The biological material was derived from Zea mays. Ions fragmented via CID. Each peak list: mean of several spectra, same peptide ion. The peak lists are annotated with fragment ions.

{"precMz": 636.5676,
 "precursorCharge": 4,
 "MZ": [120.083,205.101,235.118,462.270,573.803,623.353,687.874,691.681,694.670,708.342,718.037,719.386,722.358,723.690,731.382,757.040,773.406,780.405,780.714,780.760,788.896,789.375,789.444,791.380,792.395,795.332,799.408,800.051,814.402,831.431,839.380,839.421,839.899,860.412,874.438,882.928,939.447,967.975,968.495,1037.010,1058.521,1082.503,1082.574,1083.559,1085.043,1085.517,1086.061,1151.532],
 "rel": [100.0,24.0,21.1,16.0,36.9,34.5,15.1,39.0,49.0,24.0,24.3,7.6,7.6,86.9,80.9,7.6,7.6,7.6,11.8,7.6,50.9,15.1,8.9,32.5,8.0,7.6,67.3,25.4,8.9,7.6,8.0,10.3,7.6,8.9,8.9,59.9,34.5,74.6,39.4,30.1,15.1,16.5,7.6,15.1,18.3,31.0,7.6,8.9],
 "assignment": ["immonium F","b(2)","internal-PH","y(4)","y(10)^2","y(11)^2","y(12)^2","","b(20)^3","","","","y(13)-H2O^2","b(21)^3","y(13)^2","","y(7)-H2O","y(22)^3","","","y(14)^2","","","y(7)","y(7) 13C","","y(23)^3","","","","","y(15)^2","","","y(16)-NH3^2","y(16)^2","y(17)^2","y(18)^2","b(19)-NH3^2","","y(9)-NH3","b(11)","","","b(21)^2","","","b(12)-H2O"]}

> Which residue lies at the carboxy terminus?
Arginine (R).

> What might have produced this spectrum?
- FGAVPHGLSTDSEVAQREAESISR: 99%

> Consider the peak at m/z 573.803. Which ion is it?
The annotation at m/z 573.803 is y(10)^2, which stands for the last 10 residues (AQREAESISR), charge 2+.

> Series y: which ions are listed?
y4, y7, y10, y11, y12, y13, y14, y15, y16, y17, y18, y22 and y23.

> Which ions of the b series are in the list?
b2, b11, b20 and b21.

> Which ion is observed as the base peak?
The signal at m/z 120.083 is annotated immonium F: the immonium ion of phenylalanine.